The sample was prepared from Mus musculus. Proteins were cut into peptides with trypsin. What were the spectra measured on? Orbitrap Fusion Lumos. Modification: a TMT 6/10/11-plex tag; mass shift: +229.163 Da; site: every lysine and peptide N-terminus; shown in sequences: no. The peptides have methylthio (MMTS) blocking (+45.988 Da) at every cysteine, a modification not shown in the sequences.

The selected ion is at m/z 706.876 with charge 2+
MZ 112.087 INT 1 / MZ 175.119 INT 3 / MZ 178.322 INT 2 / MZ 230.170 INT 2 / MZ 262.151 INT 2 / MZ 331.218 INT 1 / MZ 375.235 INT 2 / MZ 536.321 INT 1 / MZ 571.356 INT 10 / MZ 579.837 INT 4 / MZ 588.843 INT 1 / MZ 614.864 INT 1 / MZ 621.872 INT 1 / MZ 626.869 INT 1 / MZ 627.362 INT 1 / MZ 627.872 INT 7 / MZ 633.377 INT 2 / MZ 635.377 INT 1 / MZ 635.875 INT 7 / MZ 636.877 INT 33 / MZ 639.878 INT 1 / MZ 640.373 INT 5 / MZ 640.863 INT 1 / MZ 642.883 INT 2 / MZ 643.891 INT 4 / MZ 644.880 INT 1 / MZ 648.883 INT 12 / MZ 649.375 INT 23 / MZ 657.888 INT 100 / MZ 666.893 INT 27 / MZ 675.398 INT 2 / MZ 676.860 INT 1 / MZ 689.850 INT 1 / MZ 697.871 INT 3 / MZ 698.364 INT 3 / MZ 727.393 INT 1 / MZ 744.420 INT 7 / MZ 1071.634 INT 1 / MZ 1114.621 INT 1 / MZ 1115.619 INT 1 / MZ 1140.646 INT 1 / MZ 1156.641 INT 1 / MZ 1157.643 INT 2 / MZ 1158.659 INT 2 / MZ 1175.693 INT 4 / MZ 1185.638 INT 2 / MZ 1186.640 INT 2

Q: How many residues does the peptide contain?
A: Residue count: 10.

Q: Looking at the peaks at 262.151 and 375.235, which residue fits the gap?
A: It works out to 113.084, which fits leucine or isoleucine (L/I) (residue mass 113.084).

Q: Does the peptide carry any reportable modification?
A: Yes, the peptide is modified: phosphorylation on S5.

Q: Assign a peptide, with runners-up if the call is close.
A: TTSRS(+79.97)PVLSR
Probability correct: 99%
Close rivals: nothing close

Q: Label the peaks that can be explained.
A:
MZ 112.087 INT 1 immonium R-NH3 / MZ 175.119 INT 3 y1 / MZ 178.322 INT 2 unknown / MZ 230.170 INT 2 intact tag / MZ 262.151 INT 2 y2 / MZ 331.218 INT 1 b1 / MZ 375.235 INT 2 y3 / MZ 536.321 INT 1 unknown / MZ 571.356 INT 10 y5 / MZ 579.837 INT 4 unknown / MZ 588.843 INT 1 unknown / MZ 614.864 INT 1 unknown / MZ 621.872 INT 1 unknown / MZ 626.869 INT 1 unknown / MZ 627.362 INT 1 unknown / MZ 627.872 INT 7 unknown / MZ 633.377 INT 2 unknown / MZ 635.377 INT 1 unknown / MZ 635.875 INT 7 unknown / MZ 636.877 INT 33 unknown / MZ 639.878 INT 1 unknown / MZ 640.373 INT 5 y6-H3PO4 / MZ 640.863 INT 1 unknown / MZ 642.883 INT 2 unknown / MZ 643.891 INT 4 unknown / MZ 644.880 INT 1 unknown / MZ 648.883 INT 12 unknown / MZ 649.375 INT 23 unknown / MZ 657.888 INT 100 p-H3PO4^2+ / MZ 666.893 INT 27 unknown / MZ 675.398 INT 2 b4 / MZ 676.860 INT 1 unknown / MZ 689.850 INT 1 unknown / MZ 697.871 INT 3 p-H2O^2+ / MZ 698.364 INT 3 p-NH3^2+ / MZ 727.393 INT 1 unknown / MZ 744.420 INT 7 b5-H3PO4 / MZ 1071.634 INT 1 unknown / MZ 1114.621 INT 1 unknown / MZ 1115.619 INT 1 unknown / MZ 1140.646 INT 1 b9-H3PO4 / MZ 1156.641 INT 1 unknown / MZ 1157.643 INT 2 unknown / MZ 1158.659 INT 2 unknown / MZ 1175.693 INT 4 unknown / MZ 1185.638 INT 2 unknown / MZ 1186.640 INT 2 unknown

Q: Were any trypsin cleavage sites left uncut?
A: Yes; the enzyme missed 1, after R4.

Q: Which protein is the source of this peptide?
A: Mitogen-activated protein kinase kinase kinase kinase 4 (Map4k4, P97820), residues 617 to 626; number of other genes with the same peptide: 1.